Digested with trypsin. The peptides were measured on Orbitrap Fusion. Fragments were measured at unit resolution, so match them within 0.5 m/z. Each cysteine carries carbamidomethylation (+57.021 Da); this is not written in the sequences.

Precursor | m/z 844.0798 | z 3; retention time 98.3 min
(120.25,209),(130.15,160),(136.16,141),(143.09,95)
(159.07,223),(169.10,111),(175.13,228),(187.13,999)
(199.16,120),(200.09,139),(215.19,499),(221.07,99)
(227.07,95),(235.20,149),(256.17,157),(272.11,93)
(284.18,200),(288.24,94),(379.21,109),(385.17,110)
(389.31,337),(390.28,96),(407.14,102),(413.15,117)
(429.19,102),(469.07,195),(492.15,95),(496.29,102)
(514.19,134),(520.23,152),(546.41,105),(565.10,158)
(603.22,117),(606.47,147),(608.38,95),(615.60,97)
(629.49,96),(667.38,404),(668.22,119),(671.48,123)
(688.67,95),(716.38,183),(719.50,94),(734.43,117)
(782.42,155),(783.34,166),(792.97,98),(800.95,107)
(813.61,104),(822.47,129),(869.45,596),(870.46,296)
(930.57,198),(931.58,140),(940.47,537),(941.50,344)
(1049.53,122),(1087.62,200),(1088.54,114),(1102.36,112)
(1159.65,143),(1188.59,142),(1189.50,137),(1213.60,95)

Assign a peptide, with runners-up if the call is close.
TLLGPDHPVPWETFASDYDTIR (99%)

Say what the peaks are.
m/z 187.13: a2
m/z 869.45: y7
m/z 940.47: y8
m/z 215.19: b2
m/z 667.38: y5
m/z 941.50: y8 iso1
m/z 389.31: y3
m/z 870.46: y7 iso1
m/z 175.13: y1
m/z 159.07: imm. W
m/z 120.25: imm. F
m/z 1087.62: y9
m/z 930.57: b9
m/z 716.38: b7-H2O or y18(3+)
m/z 782.42: y6
m/z 1188.59: y10
m/z 136.16: imm. Y
m/z 931.58: b9 iso1
m/z 822.47: b15-H2O(2+)
m/z 668.22: y5 iso1
m/z 734.43: b7
m/z 1088.54: y9 iso1
m/z 1102.36: y19(2+)
m/z 800.95: y13(2+)
m/z 390.28: y3 iso1
m/z 1213.60: b11
m/z 288.24: y2

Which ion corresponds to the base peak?
The ion at m/z 187.13 is a2, corresponding to the first 2 residues (TL), charge 1+, minus CO.